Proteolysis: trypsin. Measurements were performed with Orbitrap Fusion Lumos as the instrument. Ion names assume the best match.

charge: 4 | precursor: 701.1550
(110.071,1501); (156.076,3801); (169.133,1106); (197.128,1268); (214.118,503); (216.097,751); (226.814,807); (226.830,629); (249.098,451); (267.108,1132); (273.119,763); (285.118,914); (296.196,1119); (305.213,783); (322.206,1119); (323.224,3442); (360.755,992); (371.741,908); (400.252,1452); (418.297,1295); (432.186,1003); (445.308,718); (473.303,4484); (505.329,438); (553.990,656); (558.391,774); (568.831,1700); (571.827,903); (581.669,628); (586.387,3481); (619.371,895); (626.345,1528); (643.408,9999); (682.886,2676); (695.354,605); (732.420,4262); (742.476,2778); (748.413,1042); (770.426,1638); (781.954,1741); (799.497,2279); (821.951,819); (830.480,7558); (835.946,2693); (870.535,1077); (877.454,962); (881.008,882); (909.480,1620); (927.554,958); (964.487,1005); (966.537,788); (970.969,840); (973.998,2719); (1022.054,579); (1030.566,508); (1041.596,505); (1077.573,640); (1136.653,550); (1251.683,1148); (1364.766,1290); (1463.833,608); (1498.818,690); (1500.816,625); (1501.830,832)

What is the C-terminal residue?
Residue: arginine (R).

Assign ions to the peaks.
643.41 [b4], 830.48 [y12++], 473.30 [b2], 732.42 [y10++], 586.39 [b3], 742.48 [b5], 682.89 [y9++], 799.50 [b6], 781.95 [y11++], 568.83 [y7++], 626.35 [y8++], 1364.77 [y9], 197.13 [internal-PV], 1251.68 [y8], 296.20 [internal-PVV], 169.13 [internal-PV-CO], 870.54 [b7], 360.76 [y3++], 927.55 [b8], 881.01 [y13++], 966.54 [y15++], 305.21 [whole tag], 558.39 [a3], 273.12 [internal-GNT], 216.10 [internal-NT], 445.31 [a2], 553.99 [y12+++], 1463.83 [y10], 1022.05 [y17-NH3++], 1136.65 [y7], 1030.57 [y17++], 1041.60 [b9], 214.12 [internal-GVG]

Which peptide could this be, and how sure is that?
[+304.2071]-PAIGVGAGNTPVVIDETADIK[+304.2071]R
Conf.: confident

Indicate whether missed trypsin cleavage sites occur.
1 found, after K21.

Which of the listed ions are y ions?
y3, y7, y8, y9, y10, y11, y12, y13, y15 and y17.

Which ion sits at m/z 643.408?
Identity of m/z 643.408: b4 - the first 4 residues (PAIG), charge 1+.